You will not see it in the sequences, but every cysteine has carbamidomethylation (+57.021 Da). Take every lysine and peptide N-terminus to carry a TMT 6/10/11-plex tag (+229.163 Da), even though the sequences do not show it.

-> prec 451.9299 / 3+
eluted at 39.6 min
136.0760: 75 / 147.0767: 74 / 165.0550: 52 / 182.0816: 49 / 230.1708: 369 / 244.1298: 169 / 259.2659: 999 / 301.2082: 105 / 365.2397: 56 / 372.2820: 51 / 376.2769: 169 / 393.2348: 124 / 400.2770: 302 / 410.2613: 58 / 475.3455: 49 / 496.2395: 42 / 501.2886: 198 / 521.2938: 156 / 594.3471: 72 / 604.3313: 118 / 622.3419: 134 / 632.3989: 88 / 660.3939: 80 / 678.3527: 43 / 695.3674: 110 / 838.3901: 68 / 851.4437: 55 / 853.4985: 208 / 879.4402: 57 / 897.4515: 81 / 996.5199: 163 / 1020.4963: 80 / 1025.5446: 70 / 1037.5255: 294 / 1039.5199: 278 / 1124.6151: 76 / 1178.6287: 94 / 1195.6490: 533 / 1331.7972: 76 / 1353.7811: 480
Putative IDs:
#1 VGDQVEVK with a sodium ion in place of a proton (+21.982 Da); the site is not settled | 0.40
#2 anything else | 0.60
Neutral mass: 1352.768 Da
Interpreted peaks: 230.1708 whole tag, 376.2769 y1, 475.3455 y2, 501.2886 b3, 851.4437 a6, 853.4985 y5, 879.4402 b6, 1025.5446 y7, 1353.7811 parent

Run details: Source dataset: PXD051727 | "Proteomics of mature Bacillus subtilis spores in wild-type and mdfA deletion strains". The biological source of the sample is Bacillus subtilis PY79. Sample details: strain: PY79; material: mature spores; extract: high pH reversed-phase peptide fraction; fraction: 2. The peptides result from digestion with trypsin. Acquired on Orbitrap Fusion.